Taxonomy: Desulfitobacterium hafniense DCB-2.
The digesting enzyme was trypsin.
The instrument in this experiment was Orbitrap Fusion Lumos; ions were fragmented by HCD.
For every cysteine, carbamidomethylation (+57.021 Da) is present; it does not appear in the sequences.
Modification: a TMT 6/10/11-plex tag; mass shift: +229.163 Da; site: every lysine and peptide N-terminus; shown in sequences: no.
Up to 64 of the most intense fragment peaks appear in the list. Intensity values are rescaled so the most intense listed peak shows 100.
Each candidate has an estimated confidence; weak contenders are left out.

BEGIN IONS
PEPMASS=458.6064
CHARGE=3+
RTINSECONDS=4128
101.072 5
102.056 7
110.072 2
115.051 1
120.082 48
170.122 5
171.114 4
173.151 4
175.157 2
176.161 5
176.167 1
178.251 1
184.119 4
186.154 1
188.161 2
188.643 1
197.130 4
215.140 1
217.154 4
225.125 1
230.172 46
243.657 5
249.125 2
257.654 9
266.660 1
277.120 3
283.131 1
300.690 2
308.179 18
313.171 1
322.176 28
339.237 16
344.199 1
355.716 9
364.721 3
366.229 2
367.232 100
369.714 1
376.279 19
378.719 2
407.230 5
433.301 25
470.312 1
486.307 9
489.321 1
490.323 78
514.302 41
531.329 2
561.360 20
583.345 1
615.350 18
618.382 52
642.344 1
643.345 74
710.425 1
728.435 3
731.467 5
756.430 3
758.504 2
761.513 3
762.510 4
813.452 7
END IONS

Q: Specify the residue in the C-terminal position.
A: Lysine [K].

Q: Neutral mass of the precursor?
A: 1372.797 Da, the result of (m/z minus 1.00728) times 3.

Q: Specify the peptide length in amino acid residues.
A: 9 residues in total.

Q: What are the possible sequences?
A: HFEIGAGGK 0.99

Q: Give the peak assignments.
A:
102.056: imm E
110.072: imm H
115.051: int GG
120.082: imm F
171.114: int IG
184.119: b1++
188.643: y1++
217.154: y2++
230.172: cleaved tag
249.125: int FE-CO
257.654: b2++
277.120: int FE
313.171: b3-H2O++
322.176: b3++
339.237: a1+
367.232: b1+
369.714: b4-H2O++
376.279: y1+
378.719: b4++
407.230: b5++
433.301: y2+
486.307: a2+
490.323: y3+
514.302: b2+
561.360: y4+
615.350: a3+
618.382: y5+
643.345: b3+
728.435: a4+
731.467: y6+
756.430: b4+
813.452: b5+

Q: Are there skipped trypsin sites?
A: Missed sites: 0.